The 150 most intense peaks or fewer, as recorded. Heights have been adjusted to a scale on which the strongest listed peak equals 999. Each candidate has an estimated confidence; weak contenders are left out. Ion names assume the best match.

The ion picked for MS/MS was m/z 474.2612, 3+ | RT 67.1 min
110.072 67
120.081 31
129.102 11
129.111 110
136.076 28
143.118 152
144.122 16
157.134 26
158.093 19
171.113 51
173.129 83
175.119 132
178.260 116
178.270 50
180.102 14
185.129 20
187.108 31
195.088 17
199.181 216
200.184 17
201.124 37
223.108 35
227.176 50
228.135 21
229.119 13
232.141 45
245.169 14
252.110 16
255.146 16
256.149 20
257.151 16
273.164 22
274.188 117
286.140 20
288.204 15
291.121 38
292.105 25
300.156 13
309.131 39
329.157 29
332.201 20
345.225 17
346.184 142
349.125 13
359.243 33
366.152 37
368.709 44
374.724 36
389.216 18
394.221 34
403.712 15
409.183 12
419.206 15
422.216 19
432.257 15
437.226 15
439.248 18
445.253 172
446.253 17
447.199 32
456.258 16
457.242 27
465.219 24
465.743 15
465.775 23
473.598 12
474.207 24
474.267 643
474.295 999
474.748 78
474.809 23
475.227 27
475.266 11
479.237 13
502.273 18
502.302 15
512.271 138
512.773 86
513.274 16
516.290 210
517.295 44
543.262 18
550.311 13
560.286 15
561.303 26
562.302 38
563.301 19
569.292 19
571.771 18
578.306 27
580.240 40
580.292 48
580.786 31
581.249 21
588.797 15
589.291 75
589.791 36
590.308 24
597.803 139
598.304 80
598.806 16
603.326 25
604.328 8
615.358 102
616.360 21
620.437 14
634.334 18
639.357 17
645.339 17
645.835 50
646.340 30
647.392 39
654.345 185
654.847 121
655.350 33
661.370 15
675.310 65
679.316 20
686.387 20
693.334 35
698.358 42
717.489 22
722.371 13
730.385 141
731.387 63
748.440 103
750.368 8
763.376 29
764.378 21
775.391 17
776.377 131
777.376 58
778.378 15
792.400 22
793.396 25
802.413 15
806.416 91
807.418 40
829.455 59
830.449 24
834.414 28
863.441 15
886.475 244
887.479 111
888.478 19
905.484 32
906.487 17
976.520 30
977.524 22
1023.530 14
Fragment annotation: 886.475 (y9), 199.181 (a2), 516.290 (y5), 654.345 (y13^2+), 445.253 (y4), 143.118 (int. LG-CO), 346.184 (y3), 730.385 (y7), 597.803 (y12^2+), 512.271 (y10^2+), 175.119 (y1), 654.847 (y13^2+ M+1), 887.479 (y9 M+1), 615.358 (y6), 806.416 (b8), 512.773 (y10^2+ M+1), 598.304 (y12^2+ M+1), 589.291 (y12-NH3^2+), 110.072 (Imm-H), 731.387 (y7 M+1), 829.455 (y8), 171.113 (int. LG), 227.176 (b2), 645.835 (y13-NH3^2+), 232.141 (y2), 517.295 (y5 M+1), 807.418 (b8 M+1), 309.131 (int. GNH), 366.152 (int. GNHG), 589.791 (y12-NH3^2+ M+1), 655.350 (y13^2+ M+2), 905.484 (b9), 646.340 (y13-NH3^2+ M+1), 976.520 (b10), 329.157 (y3-NH3), 977.524 (b10 M+1), 616.360 (y6 M+1), 286.140 (int. DVA), 422.216 (int. LGNH), 888.478 (y9 M+2), 569.292 (y11^2+), 158.093 (y1-NH3), 906.487 (b9 M+1), 200.184 (a2 M+1), 195.088 (int. HG), 446.253 (y4 M+1), 645.339 (y13-H2O^2+), 598.806 (y12^2+ M+2), 252.110 (int. NH), 144.122 (int. LG-CO M+1), 513.274 (y10^2+ M+2), 588.797 (y12-H2O^2+), 560.286 (y11-H2O^2+), 403.712 (b8^2+), 1023.530 (y10), 409.183 (int. HGVD)
Candidate sequences:
* ILGNHGVDVAVNGR (very strong, 99%)
Mods: none | Elemental formula: C60H101N21O19 | Calculated monoisotopic mass: 1419.7583 Da | Source protein: UDP-N-acetylglucosamine 1-carboxyvinyltransferase (murA, Q2KCP0) | Observed mass: 1419.762 Da

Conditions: The sample was obtained from Rhizobium etli CFN 42. Proteins were subjected to digestion with trypsin. The spectra come from LTQ, and fragmentation was by HCD.